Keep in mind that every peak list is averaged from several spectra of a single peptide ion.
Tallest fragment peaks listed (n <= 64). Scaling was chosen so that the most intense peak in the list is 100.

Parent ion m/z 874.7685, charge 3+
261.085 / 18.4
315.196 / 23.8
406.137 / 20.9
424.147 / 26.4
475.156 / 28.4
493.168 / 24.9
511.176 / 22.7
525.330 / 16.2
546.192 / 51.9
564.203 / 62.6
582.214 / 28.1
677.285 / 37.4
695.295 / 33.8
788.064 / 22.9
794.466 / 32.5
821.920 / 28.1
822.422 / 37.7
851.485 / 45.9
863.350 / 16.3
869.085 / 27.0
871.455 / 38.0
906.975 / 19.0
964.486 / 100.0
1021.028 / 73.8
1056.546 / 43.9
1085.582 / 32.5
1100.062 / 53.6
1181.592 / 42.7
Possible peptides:
1. EMYSALN(deam)AVSGHYISFGPTAPIPAK | high
Modified residues: deamidation on N7
Order not shown by the fragments: E1-M2, S10-I14, S15-F16, P18-A20, P21-I22, P23-K25
Assigned peaks:
y19++	964.486
y20++	1021.028
b5-H2O	564.203
y22++	1100.062
y9	851.485
y21++	1056.546
y23++	1181.592
y17++	871.455
y16++ M+1	822.422
b6-H2O	677.285
b6	695.295
y11	1085.582
y8	794.466
y16++	821.920
b5	582.214
parent-NH3+++	869.085
b3	424.147
b4-H2O	493.168
y3	315.196
y23+++	788.064
b4	511.176
b3-H2O	406.137
y18++	906.975
b2	261.085
b8-H2O	863.350
y5	525.330

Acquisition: The sample was sourced from Zea mays. Precursors were fragmented using CID.